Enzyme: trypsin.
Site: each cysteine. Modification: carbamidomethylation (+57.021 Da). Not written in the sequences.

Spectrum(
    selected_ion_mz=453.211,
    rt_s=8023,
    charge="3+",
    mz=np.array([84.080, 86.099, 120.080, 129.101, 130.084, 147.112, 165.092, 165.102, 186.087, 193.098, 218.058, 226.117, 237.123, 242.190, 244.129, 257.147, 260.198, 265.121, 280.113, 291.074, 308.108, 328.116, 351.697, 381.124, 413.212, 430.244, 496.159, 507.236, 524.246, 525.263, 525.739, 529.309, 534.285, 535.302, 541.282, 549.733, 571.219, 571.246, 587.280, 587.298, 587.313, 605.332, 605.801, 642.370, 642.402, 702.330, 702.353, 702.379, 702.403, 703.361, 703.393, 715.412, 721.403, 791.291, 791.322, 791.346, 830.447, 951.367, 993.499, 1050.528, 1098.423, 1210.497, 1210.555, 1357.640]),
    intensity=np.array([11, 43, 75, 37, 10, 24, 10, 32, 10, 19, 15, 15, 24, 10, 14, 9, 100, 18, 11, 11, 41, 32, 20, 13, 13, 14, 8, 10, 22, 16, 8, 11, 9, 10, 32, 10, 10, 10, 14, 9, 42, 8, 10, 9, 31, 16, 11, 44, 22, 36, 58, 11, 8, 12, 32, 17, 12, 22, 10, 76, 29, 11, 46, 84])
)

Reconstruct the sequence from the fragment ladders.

The uncharged mass of the precursor at m/z 453.211 (3+) is 1356.611 Da.

Start at 19.018 (water plus a proton) and follow the y series from the C-terminus:
y1 147.112: +128.094 = K
y2 260.198: +113.086 = L/I
y? 587.298: +327.100 = a gap (residues unknown)
y? 715.412: +128.114 = K
y? 830.447: +115.035 = D
y? 993.499: +163.052 = Y
y? 1050.528: +57.029 = G
y? 1210.555: +160.027 = C(+57.02)
Final y -> MH+: 147.06 = F

b ladder as read from the N-terminus, with a proton (1.007) as the base:
b2 308.108: +307.101 = maybe C(+57.02) + F; order not shown
b? 1098.423: +790.315 = a gap (residues unknown)
The gap from the last b ion to the whole peptide (MH+, less water) is 241.18, which corresponds to maybe K + L/I; order not shown

What the steps support is FCGYDK[327.100]LK; they leave the rest open. Mass does not tell L from I, so L stands for either.

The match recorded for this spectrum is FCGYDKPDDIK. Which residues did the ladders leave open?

PDD weighs 327.107, for the gap of 327.100.
The whole peptide comes to 1356.602 Da, against 1356.611 measured.

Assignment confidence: 99%
Peak identities:
immonium K-NH3	84.08
immonium L/I	86.10
immonium F	120.08
y1-H2O	129.10
y1-NH3	130.08
y1	147.11
y4-NH3 2+	237.12
y2-H2O	242.19
y2	260.20
a2	280.11
b2	308.11
int PDD	328.12
int CGY	381.12
int CGYD	496.16
y9 2+	525.74
b9 2+	549.73
y5	587.30
y10 2+	605.80
y6	715.41
y7	830.45
y8	993.50
y9	1050.53
b9	1098.42
y10	1210.56